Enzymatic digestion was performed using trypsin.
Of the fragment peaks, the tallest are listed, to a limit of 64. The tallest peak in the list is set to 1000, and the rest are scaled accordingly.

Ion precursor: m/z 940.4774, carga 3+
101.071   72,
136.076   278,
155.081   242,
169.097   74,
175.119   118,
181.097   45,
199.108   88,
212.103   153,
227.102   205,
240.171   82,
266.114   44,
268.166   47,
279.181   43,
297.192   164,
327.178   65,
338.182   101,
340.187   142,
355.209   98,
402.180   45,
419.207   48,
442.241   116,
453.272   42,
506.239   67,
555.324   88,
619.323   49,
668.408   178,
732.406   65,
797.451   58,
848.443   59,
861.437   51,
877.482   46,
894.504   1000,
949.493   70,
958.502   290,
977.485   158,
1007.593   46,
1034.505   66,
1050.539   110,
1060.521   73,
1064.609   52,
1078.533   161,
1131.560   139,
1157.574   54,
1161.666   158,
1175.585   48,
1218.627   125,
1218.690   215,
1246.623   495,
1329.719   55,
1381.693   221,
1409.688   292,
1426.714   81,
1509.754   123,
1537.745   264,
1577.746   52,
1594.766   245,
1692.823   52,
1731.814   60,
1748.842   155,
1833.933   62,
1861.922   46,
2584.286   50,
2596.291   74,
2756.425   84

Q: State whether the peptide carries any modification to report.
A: Yes, it bears a TMTpro tag on the N-terminus and oxidation on M21.

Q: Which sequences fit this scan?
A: (+304.21)-EREEETPAYQGPGIPELLSPM(+15.99)R
Match probability: 99%
Other possibilities: none close

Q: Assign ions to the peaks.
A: 101.071 -> imm Q; 136.076 -> imm Y; 175.119 -> y1; 212.103 -> internal GPG; 268.166 -> internal PGI; 340.187 -> internal IPE; 355.209 -> y3-CH4SO; 402.180 -> y3-NH3; 419.207 -> y3; 442.241 -> y4-CH4SO; 453.272 -> internal IPEL; 506.239 -> y4; 555.324 -> y5-CH4SO; 619.323 -> y5; 668.408 -> y6-CH4SO; 732.406 -> y6; 797.451 -> y7-CH4SO; 848.443 -> b4; 894.504 -> y8-CH4SO; 949.493 -> a5; 958.502 -> y8; 977.485 -> b5; 1007.593 -> y9-CH4SO; 1050.539 -> a6; 1060.521 -> b6-H2O; 1064.609 -> y10-CH4SO; 1078.533 -> b6; 1157.574 -> b7-H2O; 1161.666 -> y11-CH4SO; 1175.585 -> b7; 1218.627 -> a8; 1218.690 -> y12-CH4SO; 1246.623 -> b8; 1381.693 -> a9; 1409.688 -> b9; 1509.754 -> a10; 1537.745 -> b10; 1577.746 -> b11-NH3; 1594.766 -> b11; 1731.814 -> b13-NH3; 1748.842 -> b13; 1833.933 -> a14; 1861.922 -> b14

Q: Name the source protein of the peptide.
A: Protein OS-9 (OS9, Q13438), residues 85 to 106.